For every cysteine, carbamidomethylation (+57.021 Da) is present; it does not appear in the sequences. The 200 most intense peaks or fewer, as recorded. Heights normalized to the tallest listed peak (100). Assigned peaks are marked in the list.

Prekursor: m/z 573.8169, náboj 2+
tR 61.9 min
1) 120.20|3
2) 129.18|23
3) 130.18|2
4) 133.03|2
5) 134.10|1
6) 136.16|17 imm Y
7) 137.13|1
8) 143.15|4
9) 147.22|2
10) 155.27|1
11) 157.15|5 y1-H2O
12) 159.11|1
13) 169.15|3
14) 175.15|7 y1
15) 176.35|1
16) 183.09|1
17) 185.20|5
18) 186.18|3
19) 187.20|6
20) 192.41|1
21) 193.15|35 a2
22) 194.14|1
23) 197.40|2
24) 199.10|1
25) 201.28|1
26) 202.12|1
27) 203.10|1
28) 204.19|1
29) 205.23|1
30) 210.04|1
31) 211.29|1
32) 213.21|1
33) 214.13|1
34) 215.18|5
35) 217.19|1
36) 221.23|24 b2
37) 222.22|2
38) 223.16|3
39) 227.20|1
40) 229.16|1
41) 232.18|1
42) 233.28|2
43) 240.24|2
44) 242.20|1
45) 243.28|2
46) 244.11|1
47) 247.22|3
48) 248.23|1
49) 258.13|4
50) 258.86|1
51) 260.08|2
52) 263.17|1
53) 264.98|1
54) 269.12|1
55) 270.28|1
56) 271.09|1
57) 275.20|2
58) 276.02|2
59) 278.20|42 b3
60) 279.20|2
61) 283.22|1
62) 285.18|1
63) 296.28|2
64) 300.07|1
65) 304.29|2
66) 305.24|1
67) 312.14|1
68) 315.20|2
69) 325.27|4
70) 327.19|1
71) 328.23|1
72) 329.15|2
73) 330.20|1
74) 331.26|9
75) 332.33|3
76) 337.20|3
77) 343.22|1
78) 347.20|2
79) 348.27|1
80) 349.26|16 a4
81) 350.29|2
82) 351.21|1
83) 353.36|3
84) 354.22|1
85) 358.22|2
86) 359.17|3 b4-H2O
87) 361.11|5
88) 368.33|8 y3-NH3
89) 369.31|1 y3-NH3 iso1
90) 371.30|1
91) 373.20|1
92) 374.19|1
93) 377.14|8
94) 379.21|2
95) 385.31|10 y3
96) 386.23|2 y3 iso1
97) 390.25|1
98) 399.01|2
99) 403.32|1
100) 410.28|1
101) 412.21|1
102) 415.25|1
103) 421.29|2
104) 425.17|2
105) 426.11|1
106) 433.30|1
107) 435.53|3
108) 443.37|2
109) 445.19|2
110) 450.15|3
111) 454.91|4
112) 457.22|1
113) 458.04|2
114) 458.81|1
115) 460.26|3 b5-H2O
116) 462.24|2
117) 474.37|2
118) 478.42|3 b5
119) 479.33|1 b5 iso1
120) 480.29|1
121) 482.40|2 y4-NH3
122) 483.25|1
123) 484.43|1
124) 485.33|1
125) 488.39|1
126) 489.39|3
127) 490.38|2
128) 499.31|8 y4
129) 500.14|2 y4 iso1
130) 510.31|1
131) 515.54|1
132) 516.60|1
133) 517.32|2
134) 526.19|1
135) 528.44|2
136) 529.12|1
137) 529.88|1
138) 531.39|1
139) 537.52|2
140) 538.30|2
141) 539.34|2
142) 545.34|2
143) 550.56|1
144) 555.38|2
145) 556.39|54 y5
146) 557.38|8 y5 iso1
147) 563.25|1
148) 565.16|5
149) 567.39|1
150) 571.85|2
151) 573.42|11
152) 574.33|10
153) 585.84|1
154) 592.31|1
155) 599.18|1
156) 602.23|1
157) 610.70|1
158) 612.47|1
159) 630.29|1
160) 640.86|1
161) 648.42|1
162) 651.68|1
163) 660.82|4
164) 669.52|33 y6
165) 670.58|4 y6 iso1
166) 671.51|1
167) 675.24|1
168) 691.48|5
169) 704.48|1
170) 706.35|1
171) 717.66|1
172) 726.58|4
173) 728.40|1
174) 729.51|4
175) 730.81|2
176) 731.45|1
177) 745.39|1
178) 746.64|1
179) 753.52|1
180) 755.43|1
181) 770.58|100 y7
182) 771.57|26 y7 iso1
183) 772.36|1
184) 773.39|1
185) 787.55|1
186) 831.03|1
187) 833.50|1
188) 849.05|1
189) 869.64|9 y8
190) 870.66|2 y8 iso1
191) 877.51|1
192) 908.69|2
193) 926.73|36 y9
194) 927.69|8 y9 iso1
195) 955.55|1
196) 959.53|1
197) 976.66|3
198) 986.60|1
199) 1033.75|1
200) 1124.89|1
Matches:
1. GYGVTIGNPIR	very high, 99%
Molecular formula: C51H83N15O15; Matched intensity: 58%; Cleavages seen: 8 of 10; Protein: DNA-directed RNA polymerase subunit alpha (rpoA, Q9RSJ6); Neutral mass: 1145.619 Da

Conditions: Protein digestion was performed with trypsin. Fragmentation method: HCD. The fragment scans are low resolution (about ±0.5 m/z).